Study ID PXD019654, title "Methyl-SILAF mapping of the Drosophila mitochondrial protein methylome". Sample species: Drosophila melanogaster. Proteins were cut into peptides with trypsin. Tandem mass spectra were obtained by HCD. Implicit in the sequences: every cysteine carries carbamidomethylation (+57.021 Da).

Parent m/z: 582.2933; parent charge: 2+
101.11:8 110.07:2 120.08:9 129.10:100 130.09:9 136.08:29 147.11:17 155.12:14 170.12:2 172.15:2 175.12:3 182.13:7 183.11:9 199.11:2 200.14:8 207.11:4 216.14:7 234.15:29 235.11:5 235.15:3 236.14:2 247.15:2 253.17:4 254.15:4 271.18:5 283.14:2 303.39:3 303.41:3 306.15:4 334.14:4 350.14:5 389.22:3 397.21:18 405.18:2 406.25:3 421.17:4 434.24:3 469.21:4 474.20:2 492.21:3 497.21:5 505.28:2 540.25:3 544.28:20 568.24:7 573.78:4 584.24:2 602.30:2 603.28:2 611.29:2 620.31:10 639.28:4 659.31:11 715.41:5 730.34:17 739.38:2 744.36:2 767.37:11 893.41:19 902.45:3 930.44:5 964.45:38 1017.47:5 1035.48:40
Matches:
1. KAAYADFYSK (firm)
Modified residues: none | Molecular formula: C55H78N12O16 | Precursor error: +5.3 ppm | Explained intensity: 86% | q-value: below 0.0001 | Protein match: Cyclope, isoform A (cype, Q9VMS1) | Position in protein: 49-58 | Precursor neutral mass: 1162.572 Da
Matched peaks:
101.11 8 a1
110.07 2 unknown
120.08 9 Imm-F
129.10 100 y1-H2O
130.09 9 y1-NH3
136.08 29 Imm-Y
147.11 17 y1
155.12 14 unknown
170.12 2 unknown
172.15 2 a2
175.12 3 unknown
182.13 7 b2-H2O
183.11 9 b2-NH3
199.11 2 unknown
200.14 8 b2
207.11 4 int AY-CO
216.14 7 y2-H2O
234.15 29 y2
235.11 5 int AY
235.15 3 unknown
236.14 2 unknown
247.15 2 unknown
253.17 4 b3-H2O
254.15 4 b3-NH3
271.18 5 b3
283.14 2 unknown
303.39 3 unknown
303.41 3 unknown
306.15 4 int AAY
334.14 4 int ADF
350.14 5 int YAD
389.22 3 unknown
397.21 18 y3
405.18 2 unknown
406.25 3 a4
421.17 4 int AYAD
434.24 3 b4
469.21 4 unknown
474.20 2 unknown
492.21 3 unknown
497.21 5 int YADF
505.28 2 b5
540.25 3 unknown
544.28 20 y4
568.24 7 unknown
573.78 4 p-NH3^2+
584.24 2 unknown
602.30 2 b6-H2O
603.28 2 b6-NH3
611.29 2 unknown
620.31 10 b6
639.28 4 unknown
659.31 11 y5
715.41 5 unknown
730.34 17 y6
739.38 2 a7
744.36 2 unknown
767.37 11 b7
893.41 19 y7
902.45 3 a8
930.44 5 b8
964.45 38 y8
1017.47 5 b9
1035.48 40 y9